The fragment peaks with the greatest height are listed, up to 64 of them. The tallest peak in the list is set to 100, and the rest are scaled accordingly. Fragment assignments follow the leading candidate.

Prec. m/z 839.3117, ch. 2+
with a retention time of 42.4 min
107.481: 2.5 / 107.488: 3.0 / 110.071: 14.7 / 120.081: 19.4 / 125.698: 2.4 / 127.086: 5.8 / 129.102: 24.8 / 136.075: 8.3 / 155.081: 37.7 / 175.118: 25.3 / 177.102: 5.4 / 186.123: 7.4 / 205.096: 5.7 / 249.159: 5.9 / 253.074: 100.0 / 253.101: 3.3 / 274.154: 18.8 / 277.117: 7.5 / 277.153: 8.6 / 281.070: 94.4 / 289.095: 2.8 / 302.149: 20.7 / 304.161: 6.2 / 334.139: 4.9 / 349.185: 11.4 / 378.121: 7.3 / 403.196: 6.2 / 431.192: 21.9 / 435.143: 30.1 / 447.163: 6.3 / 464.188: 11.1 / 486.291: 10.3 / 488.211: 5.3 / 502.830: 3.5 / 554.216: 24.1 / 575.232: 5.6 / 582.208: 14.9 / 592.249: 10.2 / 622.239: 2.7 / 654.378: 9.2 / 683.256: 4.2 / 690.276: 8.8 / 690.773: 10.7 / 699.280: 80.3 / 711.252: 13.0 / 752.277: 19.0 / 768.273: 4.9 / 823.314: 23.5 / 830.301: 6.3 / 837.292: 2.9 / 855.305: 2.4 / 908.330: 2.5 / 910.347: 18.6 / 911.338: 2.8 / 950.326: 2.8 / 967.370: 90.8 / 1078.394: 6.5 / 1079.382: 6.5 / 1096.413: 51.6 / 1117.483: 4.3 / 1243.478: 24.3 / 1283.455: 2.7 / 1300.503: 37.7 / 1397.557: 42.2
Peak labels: 175.118 y1 +R | 304.161 y2 +E | 464.188 y3 +C(cam) | 592.249 y4 +Q | 752.277 y5 +C(cam) | 823.314 y6 +A | 910.347 y7 +S | 967.370 y8 +G | 1096.413 y9 +E | 1243.478 y10 +F | 622.239 y10(2+) | 1300.503 y11 +G | 1397.557 y12 +P | 699.280 y12(2+) | 281.070 b2 +C(pyrocam)H | 378.121 b3 +P | 435.143 b4 +G | 582.208 b5 +F | 711.252 b6 +E | 768.273 b7 +G | 855.305 b8 +S | 447.163 y3-NH3 | 1078.394 y9-H2O | 1079.382 y9-NH3 | 690.276 y12-H2O(2+) | 690.773 y12-NH3(2+) | 837.292 b8-H2O | 908.330 b9-H2O | 253.074 a2 | 554.216 a5 | 683.256 a6 | 830.301 precursor-H2O(2+) | 127.086 PG-CO internal | 155.081 PG internal | 177.102 GF-CO internal | 205.096 GF internal | 277.117 FE internal | 289.095 C(cam)Q internal | 302.149 PGF internal | 334.139 GFE internal | 431.192 PGFE internal | 488.211 PGFEG internal | 110.071 imm H | 120.081 imm F
Potential peptides:
  C(pyrocam)HPGFEGSAC(cam)QC(cam)ER | likely
Observed mass: 1676.609 Da

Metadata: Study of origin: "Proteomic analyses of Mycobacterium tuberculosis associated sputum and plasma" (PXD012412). Species listed for the study: Mycobacterium tuberculosis and Homo sapiens. Sample details: extract: FASP tryptic digest. Digested with trypsin. The measurements used Q Exactive as the mass spectrometer and HCD for fragmentation.